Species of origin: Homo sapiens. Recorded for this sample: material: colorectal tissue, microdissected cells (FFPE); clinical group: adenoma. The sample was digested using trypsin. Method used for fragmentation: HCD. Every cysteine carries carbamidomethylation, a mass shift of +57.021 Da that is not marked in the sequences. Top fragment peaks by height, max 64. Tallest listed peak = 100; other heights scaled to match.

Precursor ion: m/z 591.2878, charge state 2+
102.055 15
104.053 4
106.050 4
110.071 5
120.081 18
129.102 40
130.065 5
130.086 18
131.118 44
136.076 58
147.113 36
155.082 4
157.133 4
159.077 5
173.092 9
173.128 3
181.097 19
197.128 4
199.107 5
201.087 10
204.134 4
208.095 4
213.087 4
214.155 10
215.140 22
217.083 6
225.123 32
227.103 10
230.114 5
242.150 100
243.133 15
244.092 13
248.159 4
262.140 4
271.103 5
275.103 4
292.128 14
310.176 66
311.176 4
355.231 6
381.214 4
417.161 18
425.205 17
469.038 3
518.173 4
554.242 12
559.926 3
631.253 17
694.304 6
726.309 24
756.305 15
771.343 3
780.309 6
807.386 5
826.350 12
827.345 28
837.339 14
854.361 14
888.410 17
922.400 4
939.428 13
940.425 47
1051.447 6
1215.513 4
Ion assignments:
imm E	102.06
y1-H2O	129.10
y1-NH3	130.09
imm Y	136.08
y1	147.11
int(AS)	159.08
a2	214.16
b2-NH3	225.12
b2	242.15
y2	310.18
b3	355.23
y3	425.21
y4	554.24
y6	756.31
y7	827.35
y8	940.43
Peptide: LQIASDEN[Deamidated]YK (prob. 99%)
Molecular formula: C51H80N12O20
Matched intensity: 54%
Cleavages seen: 7 of 9
Source protein: Spectrin alpha chain, non-erythrocytic 1 (SPTAN1, Q13813)
Location: 64-73
Taxon: Homo sapiens
Precursor neutral mass: 1180.561 Da
Order not fixed by the main ion series: L1-Q2, S5-D6